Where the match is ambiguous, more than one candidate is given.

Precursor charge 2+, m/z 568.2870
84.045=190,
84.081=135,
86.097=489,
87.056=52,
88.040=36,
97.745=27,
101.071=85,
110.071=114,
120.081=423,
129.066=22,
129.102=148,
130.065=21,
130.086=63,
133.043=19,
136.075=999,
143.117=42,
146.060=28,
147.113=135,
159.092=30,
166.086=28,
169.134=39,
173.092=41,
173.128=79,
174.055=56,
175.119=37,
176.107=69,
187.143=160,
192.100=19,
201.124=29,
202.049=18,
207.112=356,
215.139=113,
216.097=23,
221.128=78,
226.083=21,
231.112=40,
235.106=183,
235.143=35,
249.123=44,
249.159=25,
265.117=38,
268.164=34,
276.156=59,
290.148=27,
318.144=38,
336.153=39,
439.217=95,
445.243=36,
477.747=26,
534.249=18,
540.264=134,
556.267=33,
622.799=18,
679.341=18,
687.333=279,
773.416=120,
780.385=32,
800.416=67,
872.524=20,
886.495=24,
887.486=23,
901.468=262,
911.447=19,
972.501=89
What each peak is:
mz,ion
147.113,y1
276.156,y2
439.217,y3
540.264,y4
687.333,y5
800.416,y6
901.468,y7
972.501,y8
235.106,b2
336.153,b3
129.102,y1-H2O
130.086,y1-NH3
477.747,y8-H2O 2+
318.144,b3-H2O
679.341,b6-H2O
207.112,a2
173.092,int(AT)
187.143,int(TL-CO)
215.139,int(TL)
221.128,int(FT-CO)
231.112,int(FT-H2O)
249.123,int(FT)
265.117,int(TY)
84.045,immonium E-H2O
84.081,immonium K-NH3
86.097,immonium L/I
120.081,immonium F
136.075,immonium Y
Putative peptide: YATLFTYEK
Confidence in the match: high
Mods: none
Chemical formula: C55H78N10O16
Matched intensity: 78%
Backbone bonds with an ion: 8 of 8
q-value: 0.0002
Protein match: Peptidoglycan hydrolase (SAMN05444388_11381, A0A1M5UBY8)
Protein positions: 170-178
Taxon: Flavobacterium johnsoniae

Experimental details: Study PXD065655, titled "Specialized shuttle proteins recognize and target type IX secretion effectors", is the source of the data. The specimen is from Flavobacterium johnsoniae. Experimental condition: strain: CJ1827 (streptomycin-resistant derivative of ATCC 17061); material: cell lysate; medium: Casitone Yeast Extract (CYE); extract: anti-GFP co-immunoprecipitation after DSSO cross-linking. Protein cleavage by trypsin. MS/MS acquired on Q Exactive Plus. Peaks come from MaxQuant's processed lists, in which most multiply charged fragments are given as 1+.